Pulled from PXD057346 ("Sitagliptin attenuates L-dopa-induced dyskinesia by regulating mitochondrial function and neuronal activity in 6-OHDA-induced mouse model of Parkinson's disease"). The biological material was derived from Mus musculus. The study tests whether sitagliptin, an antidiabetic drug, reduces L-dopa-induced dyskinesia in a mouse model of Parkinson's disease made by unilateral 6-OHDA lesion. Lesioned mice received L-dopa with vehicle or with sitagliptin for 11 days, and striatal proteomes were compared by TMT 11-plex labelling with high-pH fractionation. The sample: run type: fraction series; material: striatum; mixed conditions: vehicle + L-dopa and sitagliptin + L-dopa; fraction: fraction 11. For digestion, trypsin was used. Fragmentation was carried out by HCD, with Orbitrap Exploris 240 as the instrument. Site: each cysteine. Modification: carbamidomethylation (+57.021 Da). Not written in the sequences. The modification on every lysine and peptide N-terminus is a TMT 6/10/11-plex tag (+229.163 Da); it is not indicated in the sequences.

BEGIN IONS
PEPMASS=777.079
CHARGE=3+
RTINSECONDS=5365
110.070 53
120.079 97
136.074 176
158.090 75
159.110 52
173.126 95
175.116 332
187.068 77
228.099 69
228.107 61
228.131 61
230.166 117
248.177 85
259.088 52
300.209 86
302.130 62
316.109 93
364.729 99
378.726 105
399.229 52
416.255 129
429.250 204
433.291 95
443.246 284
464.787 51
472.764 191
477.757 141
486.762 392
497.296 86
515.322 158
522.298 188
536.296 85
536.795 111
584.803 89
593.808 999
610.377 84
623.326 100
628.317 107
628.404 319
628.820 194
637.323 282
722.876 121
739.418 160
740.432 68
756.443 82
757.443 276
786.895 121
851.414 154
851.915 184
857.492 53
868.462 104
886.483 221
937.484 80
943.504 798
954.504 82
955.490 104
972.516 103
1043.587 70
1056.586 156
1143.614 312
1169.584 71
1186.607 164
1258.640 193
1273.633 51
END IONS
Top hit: RQLEESVDSLGEELVQLR (prob. 99%)
Formula: C96[13C]4H170N27[15N]O35 | Calculated monoisotopic mass: 2328.2488 Da | Matched intensity: 78% | Cleavages seen: 14 of 17 | Protein: Kinesin-1 heavy chain (Kif5b, Q61768) | Protein's organism: Mus musculus
Assignments:
| m/z | ion |
|---|---|
| 175.116 | y1 |
| 416.255 | y3 |
| 515.322 | y4 |
| 628.404 | y5 |
| 757.443 | y6 |
| 886.483 | y7 |
| 943.504 | y8 |
| 1056.586 | y9 |
| 1143.614 | y10 |
| 1258.640 | y11 |
| 722.876 | y13 2+ |
| 851.915 | y15 2+ |
| 756.443 | b4 |
| 378.726 | b4 2+ |
| 443.246 | b5 2+ |
| 972.516 | b6 |
| 486.762 | b6 2+ |
| 536.296 | b7 2+ |
| 1186.607 | b8 |
| 593.808 | b8 2+ |
| 1273.633 | b9 |
| 637.323 | b9 2+ |
| 786.895 | b12 2+ |
| 851.414 | b13 2+ |
| 158.090 | y1-NH3 |
| 399.229 | y3-NH3 |
| 497.296 | b2-NH3 |
| 610.377 | b3-NH3 |
| 739.418 | b4-NH3 |
| 868.462 | b5-NH3 |
| 954.504 | b6-H2O |
| 955.490 | b6-NH3 |
| 477.757 | b6-H2O 2+ |
| 1169.584 | b8-NH3 |
| 584.803 | b8-H2O 2+ |
| 628.317 | b9-H2O 2+ |
| 187.068 | int. GE |
| 228.131 | int. VQ |
| 259.088 | int. EE |
| 302.130 | int. SVD |
| 316.109 | int. GEE |
| 230.166 | intact tag |
| 536.795 | b7 2+ isotope |